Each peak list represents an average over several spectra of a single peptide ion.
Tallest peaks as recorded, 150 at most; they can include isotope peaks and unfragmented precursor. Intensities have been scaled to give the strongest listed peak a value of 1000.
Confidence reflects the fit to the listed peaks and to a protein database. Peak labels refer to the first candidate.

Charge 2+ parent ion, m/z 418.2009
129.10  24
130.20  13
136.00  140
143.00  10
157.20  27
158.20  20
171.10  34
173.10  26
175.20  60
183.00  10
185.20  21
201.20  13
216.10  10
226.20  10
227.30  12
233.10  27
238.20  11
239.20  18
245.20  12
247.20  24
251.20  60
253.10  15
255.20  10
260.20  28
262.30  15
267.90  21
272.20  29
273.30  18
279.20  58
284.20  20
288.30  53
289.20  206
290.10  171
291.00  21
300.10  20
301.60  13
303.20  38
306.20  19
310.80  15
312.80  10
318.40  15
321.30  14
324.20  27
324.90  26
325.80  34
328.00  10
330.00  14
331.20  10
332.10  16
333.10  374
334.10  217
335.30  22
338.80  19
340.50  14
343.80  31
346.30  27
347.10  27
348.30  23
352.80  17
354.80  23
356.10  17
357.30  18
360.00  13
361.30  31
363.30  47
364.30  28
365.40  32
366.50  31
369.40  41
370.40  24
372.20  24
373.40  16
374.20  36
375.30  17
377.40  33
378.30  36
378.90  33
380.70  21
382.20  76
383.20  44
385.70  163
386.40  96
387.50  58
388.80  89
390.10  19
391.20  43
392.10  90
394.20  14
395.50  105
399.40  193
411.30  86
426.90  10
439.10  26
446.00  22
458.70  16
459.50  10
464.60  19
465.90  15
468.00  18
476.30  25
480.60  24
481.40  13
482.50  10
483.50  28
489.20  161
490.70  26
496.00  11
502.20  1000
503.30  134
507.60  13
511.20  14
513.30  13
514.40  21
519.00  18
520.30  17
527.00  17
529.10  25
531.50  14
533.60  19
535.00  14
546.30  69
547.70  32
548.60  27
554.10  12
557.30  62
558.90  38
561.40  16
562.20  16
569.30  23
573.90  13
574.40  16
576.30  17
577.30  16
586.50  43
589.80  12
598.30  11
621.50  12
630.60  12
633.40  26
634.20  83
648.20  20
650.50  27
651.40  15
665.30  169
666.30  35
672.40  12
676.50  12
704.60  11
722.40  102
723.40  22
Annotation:
m/z 175.20: y1 +R
m/z 502.20: y4 +PDD
m/z 665.30: y5 +Y
m/z 333.10: y5²⁺
m/z 722.40: y6 +G
m/z 171.10: b2 +LG
m/z 546.30: b5 +YPD
m/z 136.00: immonium Y
m/z 503.30: y4 isotope
m/z 666.30: y5 isotope
m/z 723.40: y6 isotope
Best hit: LGYPDDR, 95%
Modified residues: none
Theoretical neutral mass: 834.3872 Da
Explained intensity: 32%
From protein: Chromatin modification-related protein png2 (png2, O74736)
Residues: 121-127
Protein's organism: Schizosaccharomyces pombe

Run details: Sample from Schizosaccharomyces pombe. Fragmentation = CID. MS2 resolution: low (0.5 m/z tolerance).